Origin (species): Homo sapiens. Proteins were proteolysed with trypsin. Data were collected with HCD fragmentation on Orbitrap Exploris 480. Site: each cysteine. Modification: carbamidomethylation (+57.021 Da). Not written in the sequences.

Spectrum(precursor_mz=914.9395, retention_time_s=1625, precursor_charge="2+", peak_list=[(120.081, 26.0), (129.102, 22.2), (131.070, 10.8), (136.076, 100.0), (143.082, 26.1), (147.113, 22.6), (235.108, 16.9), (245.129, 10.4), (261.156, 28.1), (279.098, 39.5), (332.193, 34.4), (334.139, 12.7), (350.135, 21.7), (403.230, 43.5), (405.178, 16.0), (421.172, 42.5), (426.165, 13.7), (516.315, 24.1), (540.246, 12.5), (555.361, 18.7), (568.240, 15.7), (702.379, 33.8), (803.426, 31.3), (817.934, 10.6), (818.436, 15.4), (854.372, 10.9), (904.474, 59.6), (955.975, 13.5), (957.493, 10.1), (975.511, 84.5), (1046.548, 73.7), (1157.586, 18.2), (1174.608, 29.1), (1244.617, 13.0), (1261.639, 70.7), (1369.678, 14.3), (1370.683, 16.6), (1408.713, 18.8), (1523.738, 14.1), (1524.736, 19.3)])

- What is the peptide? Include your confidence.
  AAYDFSQAATTGELAANK
How sure: very high, 99%

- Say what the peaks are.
  136.076: immonium Y, 975.511: y10, 1046.548: y11, 1261.639: y13, 904.474: y9, 403.230: y4, 421.172: b4, 279.098: int YD, 332.193: y3, 702.379: y7, 803.426: y8, 1174.608: y12, 261.156: y2, 143.082: b2, 120.081: immonium F, 516.315: y5, 147.113: y1, 129.102: y1-H2O, 350.135: int AYD, 1524.736: y15 M+1, 1408.713: y14, 1157.586: y12-NH3, 235.108: int AY, 568.240: b5, 1523.738: y15, 426.165: int YDF, 1244.617: y13-NH3, 540.246: a5, 854.372: b8, 957.493: y10-H2O

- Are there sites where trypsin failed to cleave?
  No site was missed.

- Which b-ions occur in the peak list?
  b2, b4, b5 and b8.

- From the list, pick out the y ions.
  y1, y2, y3, y4, y5, y7, y8, y9, y10, y11, y12, y13, y14 and y15.